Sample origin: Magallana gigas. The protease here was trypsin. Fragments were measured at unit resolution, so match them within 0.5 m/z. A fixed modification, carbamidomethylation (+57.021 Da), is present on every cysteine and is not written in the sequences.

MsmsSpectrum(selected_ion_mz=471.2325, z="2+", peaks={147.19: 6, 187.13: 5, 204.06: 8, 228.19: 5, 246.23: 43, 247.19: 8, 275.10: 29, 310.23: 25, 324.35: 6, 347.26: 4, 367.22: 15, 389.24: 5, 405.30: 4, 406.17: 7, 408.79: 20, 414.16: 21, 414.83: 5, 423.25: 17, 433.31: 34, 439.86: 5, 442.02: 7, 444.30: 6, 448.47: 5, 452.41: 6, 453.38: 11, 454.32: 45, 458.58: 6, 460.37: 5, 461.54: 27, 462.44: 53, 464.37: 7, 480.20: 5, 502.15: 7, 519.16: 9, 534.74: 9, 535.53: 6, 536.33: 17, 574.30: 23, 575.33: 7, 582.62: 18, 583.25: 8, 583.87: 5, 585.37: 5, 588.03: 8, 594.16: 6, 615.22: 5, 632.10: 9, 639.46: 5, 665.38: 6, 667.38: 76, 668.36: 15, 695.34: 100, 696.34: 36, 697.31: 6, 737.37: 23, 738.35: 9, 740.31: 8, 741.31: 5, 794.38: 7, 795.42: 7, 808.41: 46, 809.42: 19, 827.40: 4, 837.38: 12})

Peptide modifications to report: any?
None to report.

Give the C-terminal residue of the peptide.
It is lysine (K).

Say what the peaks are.
y1 +K: 147.19
y2 +Y: 310.23
y3 +I: 423.25
y4 +L: 536.33
y5 +M: 667.38
y6 +C: 827.40
y6++: 414.16
b2 +NC: 275.10
b4 +ML: 519.16
y3-H2O: 405.30
b3-NH3: 389.24
b4-NH3: 502.15
b5-NH3: 615.22
precursor-H2O++: 462.44
y5 isotope: 668.36

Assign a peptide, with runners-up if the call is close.
NCMLIYK, 0.99

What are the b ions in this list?
b2 and b4.

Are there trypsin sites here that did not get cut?
Missed cleavages: none.

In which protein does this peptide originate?
HSac2 domain-containing protein (CGI_10014127, K1PH90), residues 138 to 144.